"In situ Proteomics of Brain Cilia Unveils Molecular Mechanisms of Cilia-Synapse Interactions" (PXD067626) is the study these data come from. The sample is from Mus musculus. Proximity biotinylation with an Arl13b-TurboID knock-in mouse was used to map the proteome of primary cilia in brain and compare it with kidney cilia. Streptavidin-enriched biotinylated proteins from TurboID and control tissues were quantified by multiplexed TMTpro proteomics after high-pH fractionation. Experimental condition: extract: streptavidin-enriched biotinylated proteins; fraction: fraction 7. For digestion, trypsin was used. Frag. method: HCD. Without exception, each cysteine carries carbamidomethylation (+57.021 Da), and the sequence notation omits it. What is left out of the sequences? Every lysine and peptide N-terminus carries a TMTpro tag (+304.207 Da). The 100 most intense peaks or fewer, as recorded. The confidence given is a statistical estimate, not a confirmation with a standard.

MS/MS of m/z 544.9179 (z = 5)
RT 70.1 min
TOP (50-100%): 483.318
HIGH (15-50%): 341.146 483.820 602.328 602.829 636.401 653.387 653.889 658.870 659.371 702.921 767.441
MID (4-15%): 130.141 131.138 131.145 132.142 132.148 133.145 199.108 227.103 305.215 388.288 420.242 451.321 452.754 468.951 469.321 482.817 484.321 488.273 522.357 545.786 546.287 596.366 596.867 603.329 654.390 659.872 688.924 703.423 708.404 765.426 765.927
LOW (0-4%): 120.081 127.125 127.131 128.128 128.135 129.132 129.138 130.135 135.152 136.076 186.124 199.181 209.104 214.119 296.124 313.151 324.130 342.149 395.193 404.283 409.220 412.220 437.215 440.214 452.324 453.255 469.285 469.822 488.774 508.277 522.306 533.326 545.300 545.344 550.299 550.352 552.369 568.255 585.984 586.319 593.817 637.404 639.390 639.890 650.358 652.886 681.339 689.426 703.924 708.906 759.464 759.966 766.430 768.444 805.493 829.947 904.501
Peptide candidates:
  DLKPENVLLDAHMNAK | 99%
PTMs: only the fixed ones; Elemental formula: C102[13C]21H205N25[15N]6O34S; Calculated monoisotopic mass: 2719.5513 Da; Explained intensity: 86%; Bond coverage: 14 of 15; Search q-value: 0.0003; From protein: 5'-AMP-activated protein kinase catalytic subunit alpha-1 (Prkaa1, Q5EG47); Species: Mus musculus; Precursor neutral mass: 2719.553 Da; Order not shown by the fragments: L9-D10
Fragment matches: 127.125 = reporter, 127.131 = reporter, 128.128 = reporter, 128.135 = reporter, 129.132 = reporter, 129.138 = reporter, 130.135 = reporter, 130.141 = reporter, 131.138 = reporter, 131.145 = reporter, 132.142 = reporter, 132.148 = reporter, 133.145 = reporter, 135.152 = reporter, 186.124 = NV-CO internal, 199.108 = PE-CO internal, 209.104 = AH internal, 214.119 = NV internal, 227.103 = PE internal, 305.215 = cleaved tag, 324.130 = DAH internal, 341.146 = PEN internal, 342.149 = PEN internal 13C, 420.242 = b1, 437.215 = LDAH internal, 440.214 = PENV internal, 451.321 = y1, 452.324 = y1 13C, 452.754 = y5++, 453.255 = y5++ 13C, 483.318 = b3++, 483.820 = b3++ 13C, 484.321 = b3++ 13C2, 488.273 = y6++, 488.774 = y6++ 13C, 522.357 = y2, 533.326 = b2, 585.984 = y13+++, 586.319 = y13+++ 13C, 593.817 = y8-NH3++, 596.366 = b5++, 596.867 = b5++ 13C, 602.328 = y8++, 602.829 = y8++ 13C, 603.329 = y8++ 13C2, 636.401 = y3, 637.404 = y3 13C, 650.358 = y9-NH3++, 653.387 = b6++, 653.889 = b6++ 13C, 654.390 = b6++ 13C2, 658.870 = y9++, 659.371 = y9++ 13C, 659.872 = y9++ 13C2, 702.921 = b7++, 703.423 = b7++ 13C, 703.924 = b7++ 13C2, 708.404 = y10++, 708.906 = y10++ 13C, 759.464 = b8++, 759.966 = b8++ 13C, 765.426 = y11++, 765.927 = y11++ 13C, 766.430 = y11++ 13C2, 767.441 = y4, 768.444 = y4 13C, 829.947 = y12++, 904.501 = y5